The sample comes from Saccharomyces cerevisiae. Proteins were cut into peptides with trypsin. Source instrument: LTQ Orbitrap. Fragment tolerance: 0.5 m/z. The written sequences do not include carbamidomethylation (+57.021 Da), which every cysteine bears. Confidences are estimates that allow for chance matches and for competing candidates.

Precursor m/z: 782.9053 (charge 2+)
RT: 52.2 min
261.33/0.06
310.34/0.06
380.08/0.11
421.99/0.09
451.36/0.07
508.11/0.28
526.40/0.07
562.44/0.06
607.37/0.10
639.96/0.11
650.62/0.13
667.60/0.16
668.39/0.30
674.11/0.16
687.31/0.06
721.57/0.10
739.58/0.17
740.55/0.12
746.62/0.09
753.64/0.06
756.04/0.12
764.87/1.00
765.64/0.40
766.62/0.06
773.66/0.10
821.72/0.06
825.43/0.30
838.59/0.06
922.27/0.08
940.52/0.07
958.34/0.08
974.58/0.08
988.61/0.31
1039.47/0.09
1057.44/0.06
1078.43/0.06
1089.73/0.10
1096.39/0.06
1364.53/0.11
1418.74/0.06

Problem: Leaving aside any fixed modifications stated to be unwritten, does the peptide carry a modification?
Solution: Yes, specifically a heavy SILAC label on K15.

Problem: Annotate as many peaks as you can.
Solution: 380.08 y3+; 451.36 y4+; 508.11 y5+; 607.37 y6+; 674.11 y13-H2O++; 773.66 precursor-H2O++; 825.43 y8+; 940.52 b9-H2O+; 958.34 b9+; 988.61 y9+; 1039.47 b10-H2O+; 1057.44 b10+; 1089.73 y10+; 1096.39 b11-H2O+; 1364.53 y13+

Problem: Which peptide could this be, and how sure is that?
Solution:
1. VTSSTTYSMVGALNK[Label:13C(6)], 99%

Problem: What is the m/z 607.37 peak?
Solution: mz=607.37; ion=y6+; description=the last 6 residues (VGALNK), charge 1+